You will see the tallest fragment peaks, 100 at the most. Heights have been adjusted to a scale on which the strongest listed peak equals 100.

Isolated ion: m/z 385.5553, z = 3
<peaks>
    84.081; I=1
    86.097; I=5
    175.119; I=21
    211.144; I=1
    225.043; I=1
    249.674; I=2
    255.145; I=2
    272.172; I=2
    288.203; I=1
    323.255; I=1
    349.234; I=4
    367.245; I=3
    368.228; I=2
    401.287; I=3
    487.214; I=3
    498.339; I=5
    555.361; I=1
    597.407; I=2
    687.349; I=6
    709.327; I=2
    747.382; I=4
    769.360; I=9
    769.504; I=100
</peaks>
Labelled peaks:
y(1) 175.12
y(4) 498.34
imm(L/I) 86.10
b(4) 487.21
y(3) 401.29
y(4) 2+ 249.67
y(2) 288.20
y(5) 555.36
imm(K-NH3) 84.08
Match: KNEDLGPLLR
Reliability: very high
Modified residues: none | Precursor error: -1.3 ppm | Backbone bonds with an ion: 6 of 9 | Taxon: Nitrososphaera viennensis | Measured neutral mass: 1153.644 Da

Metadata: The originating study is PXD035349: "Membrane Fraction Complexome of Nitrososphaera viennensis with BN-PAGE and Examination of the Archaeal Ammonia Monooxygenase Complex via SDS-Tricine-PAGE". Organism: Nitrososphaera viennensis EN76. The sample: strain: EN76; material: membrane fraction; medium: freshwater medium with ammonium chloride and pyruvate; setting: continuous bioreactor culture; extract: n-dodecyl-beta-D-maltoside solubilised membrane proteins, gel bands. Enzyme: trypsin. MS used: Q Exactive HF. Note that fragments of known charge are reported as if singly charged.